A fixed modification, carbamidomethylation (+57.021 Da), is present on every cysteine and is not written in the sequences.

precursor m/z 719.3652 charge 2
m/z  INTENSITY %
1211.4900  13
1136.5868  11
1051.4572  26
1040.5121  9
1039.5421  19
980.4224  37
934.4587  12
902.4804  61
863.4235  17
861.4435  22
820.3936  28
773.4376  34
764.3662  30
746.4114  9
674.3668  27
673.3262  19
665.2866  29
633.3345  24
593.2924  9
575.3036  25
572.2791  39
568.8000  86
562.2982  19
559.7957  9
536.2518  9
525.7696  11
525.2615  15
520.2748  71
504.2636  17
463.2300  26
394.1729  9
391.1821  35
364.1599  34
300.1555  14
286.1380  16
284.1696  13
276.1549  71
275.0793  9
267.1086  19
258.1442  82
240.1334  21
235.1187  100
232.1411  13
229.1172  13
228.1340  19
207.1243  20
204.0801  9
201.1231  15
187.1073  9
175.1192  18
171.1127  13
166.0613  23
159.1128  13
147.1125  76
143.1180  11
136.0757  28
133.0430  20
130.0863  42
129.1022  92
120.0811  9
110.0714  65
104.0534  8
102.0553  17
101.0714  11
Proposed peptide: VSDPHEVVALDQ[Deamidated]K
Est. probability: 99%
Runners-up: none
Mods: deamidation on Q12; Formula: C62H100N16O23; Calculated monoisotopic mass: 1436.7147 Da; Bond coverage: 11 of 12; Precursor neutral mass: 1436.716 Da
Ions assigned: 147.1125 = y1, 276.1549 = y2, 391.1821 = y3, 504.2636 = y4, 575.3036 = y5, 674.3668 = y6, 773.4376 = y7, 902.4804 = y8, 1039.5421 = y9, 520.2748 = y9(2+), 1136.5868 = y10, 568.8000 = y10(2+), 187.1073 = b2, 536.2518 = b5, 665.2866 = b6, 863.4235 = b8, 934.4587 = b9, 129.1022 = y1-H2O, 130.0863 = y1-NH3, 258.1442 = y2-H2O, 559.7957 = y10-H2O(2+), 159.1128 = a2, 143.1180 = internal-VA-CO, 171.1127 = internal-VA, 201.1231 = internal-EV-CO, 207.1243 = internal-PH-CO, 229.1172 = internal-EV, 235.1187 = internal-PH, 267.1086 = internal-HE, 300.1555 = internal-ALD, 364.1599 = internal-PHE, 463.2300 = internal-PHEV, 562.2982 = internal-PHEVV, 633.3345 = internal-PHEVVA, 102.0553 = immonium E, 110.0714 = immonium H

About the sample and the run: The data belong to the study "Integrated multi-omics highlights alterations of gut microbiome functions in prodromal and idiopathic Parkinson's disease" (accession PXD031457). Sample conditions: organism: human gut metagenome; material: feces. Enzyme used for proteolysis: trypsin. For these measurements the instrument was Q Exactive HF.